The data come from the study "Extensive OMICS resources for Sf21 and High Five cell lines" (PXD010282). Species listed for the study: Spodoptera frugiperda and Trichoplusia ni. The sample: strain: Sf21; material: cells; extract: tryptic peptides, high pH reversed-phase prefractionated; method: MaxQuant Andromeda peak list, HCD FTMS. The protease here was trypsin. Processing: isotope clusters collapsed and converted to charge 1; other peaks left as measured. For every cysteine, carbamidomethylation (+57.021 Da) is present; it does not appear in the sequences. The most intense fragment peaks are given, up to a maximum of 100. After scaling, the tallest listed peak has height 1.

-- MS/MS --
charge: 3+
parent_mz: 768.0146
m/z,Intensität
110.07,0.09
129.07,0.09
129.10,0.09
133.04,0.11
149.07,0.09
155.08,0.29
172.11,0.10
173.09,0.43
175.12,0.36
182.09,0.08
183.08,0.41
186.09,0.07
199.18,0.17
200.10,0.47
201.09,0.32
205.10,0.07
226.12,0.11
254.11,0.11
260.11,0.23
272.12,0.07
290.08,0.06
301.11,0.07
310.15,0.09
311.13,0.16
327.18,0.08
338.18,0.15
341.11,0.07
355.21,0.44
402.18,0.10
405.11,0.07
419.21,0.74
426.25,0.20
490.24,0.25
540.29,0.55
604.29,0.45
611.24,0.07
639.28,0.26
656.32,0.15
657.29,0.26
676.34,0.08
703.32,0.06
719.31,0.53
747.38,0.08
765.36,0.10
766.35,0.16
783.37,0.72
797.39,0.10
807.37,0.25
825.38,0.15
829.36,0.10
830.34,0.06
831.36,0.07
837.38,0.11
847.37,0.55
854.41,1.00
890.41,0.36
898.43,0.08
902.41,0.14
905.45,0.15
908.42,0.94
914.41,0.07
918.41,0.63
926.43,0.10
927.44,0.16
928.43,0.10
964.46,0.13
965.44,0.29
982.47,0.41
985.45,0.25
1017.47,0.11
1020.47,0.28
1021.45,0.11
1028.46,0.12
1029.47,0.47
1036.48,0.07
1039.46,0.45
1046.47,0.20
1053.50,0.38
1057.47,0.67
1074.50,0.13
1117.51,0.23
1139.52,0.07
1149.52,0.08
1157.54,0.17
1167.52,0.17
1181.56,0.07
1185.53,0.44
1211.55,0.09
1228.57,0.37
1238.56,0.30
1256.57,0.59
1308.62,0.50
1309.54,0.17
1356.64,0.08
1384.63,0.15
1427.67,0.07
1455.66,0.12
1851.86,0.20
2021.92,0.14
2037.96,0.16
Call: EAANDRPATMQAQAQDNAPM(+15.99)R
Confidence in the match: very strong
Theoretical neutral mass: 2301.0226 Da
Bonds covered: 14 of 20
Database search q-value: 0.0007
Precursor neutral mass: 2301.022 Da
Fragment matches: y(1) 175.12; y(3) 419.21; y(4) 490.24; y(5) 604.29; y(6) 719.31; y(7) 847.37; y(8) 918.41; y(9) 1046.47; y(10) 1117.51; b(2) 201.09; b(6) 657.29; b(8) 825.38; b(9) 926.43; b(10) 1057.47; b(11) 1185.53; b(12) 1256.57; b(13) 1384.63; b(14) 1455.66; y(3)-CH4SO 355.21; y(3)-NH3 402.18; y(4)-CH4SO 426.25; y(5)-CH4SO 540.29; y(7)-CH4SO 783.37; y(7)-H2O 829.36; y(7)-NH3 830.34; y(8)-CH4SO 854.41; y(9)-CH4SO 982.47; y(9)-H2O 1028.46; y(10)-CH4SO 1053.50; y(11)-CH4SO 1181.56; y(19)-CH4SO 2037.96; b(2)-H2O 183.08; b(3)-H2O 254.11; b(6)-H2O 639.28; b(8)-H2O 807.37; b(9)-H2O 908.42; b(10)-H2O 1039.46; b(11)-H2O 1167.52; b(12)-H2O 1238.56; a(2) 173.09; a(8) 797.39; a(9) 898.43; a(11) 1157.54; a(12) 1228.57; a(13) 1356.64; a(14) 1427.67; internal QA-CO 172.11; internal AN 186.09; internal QA 200.10; internal MQ 260.11; internal AND 301.11